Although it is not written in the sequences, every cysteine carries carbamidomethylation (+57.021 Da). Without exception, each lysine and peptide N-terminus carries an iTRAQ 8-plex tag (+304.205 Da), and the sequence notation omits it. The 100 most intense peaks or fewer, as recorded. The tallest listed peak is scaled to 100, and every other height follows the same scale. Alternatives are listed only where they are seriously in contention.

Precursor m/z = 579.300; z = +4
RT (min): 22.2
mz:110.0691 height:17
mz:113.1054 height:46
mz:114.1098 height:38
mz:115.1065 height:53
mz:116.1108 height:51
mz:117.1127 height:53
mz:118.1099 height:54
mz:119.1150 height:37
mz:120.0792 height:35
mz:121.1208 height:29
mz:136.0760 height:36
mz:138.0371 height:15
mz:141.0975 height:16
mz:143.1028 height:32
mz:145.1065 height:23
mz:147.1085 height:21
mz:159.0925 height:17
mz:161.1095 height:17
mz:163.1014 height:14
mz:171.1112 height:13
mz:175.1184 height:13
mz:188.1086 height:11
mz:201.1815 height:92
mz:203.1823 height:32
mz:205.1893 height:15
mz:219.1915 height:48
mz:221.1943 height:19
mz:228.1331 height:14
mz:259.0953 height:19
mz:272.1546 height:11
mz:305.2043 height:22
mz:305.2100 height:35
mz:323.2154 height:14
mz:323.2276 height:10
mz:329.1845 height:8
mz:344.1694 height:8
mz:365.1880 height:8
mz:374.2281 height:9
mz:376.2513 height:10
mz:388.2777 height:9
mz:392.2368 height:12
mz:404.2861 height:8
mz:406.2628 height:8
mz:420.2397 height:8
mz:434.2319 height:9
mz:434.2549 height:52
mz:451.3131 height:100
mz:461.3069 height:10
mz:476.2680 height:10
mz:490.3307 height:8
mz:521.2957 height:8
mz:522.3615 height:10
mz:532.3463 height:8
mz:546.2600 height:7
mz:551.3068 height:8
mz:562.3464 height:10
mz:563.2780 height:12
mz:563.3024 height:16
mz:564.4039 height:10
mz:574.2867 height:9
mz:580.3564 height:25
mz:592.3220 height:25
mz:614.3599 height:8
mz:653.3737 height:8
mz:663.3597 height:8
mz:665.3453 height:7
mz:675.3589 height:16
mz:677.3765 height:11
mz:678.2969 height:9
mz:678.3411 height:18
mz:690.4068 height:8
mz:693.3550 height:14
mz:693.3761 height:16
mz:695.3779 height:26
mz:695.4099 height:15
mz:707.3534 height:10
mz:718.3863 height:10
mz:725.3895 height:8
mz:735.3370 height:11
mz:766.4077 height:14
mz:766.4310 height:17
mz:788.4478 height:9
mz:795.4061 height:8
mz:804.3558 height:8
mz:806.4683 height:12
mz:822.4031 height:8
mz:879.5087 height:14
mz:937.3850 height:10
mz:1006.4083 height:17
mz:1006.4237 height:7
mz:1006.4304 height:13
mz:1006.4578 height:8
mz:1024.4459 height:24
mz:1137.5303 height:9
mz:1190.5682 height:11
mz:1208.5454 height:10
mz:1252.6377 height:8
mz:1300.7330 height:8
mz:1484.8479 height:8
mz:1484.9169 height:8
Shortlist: {"EEDGSDSLAVQLADEK": "high"}
PTMs: only the fixed ones
Calculated monoisotopic mass: 2313.1797 Da
Bond coverage: 11 of 15
Measured neutral mass: 2313.171 Da
Order not shown by the fragments: D3-G4, S5-D6, V10-Q11, D14-E15
Ion assignments:
m/z 113.11: reporter ion
m/z 114.11: reporter ion
m/z 115.11: reporter ion
m/z 116.11: reporter ion
m/z 117.11: reporter ion
m/z 118.11: reporter ion
m/z 119.12: reporter ion
m/z 121.12: reporter ion
m/z 305.21: tag ion
m/z 406.26: a(1)
m/z 434.25: b(1)
m/z 451.31: y(1)
m/z 562.35: y(2)-H2O
m/z 563.30: b(2)
m/z 677.38: y(3)-H2O
m/z 695.38: y(3)
m/z 707.35: a(4)
m/z 735.34: b(4)
m/z 766.43: y(4)
m/z 804.36: b(5)-H2O
m/z 879.51: y(5)
m/z 937.39: b(6)
m/z 1006.42: b(7)-H2O
m/z 1024.45: b(7)
m/z 1137.53: b(8)
m/z 1190.57: b(9)-H2O
m/z 1208.55: b(9)

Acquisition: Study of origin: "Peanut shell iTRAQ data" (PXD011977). Source organism: Arachis hypogaea. The sample: run type: fraction series; material: shell; extract: high-pH reversed-phase peptide fraction; itraq channels: mixed treatment conditions. Digestion was done with trypsin. Run on TripleTOF 5600.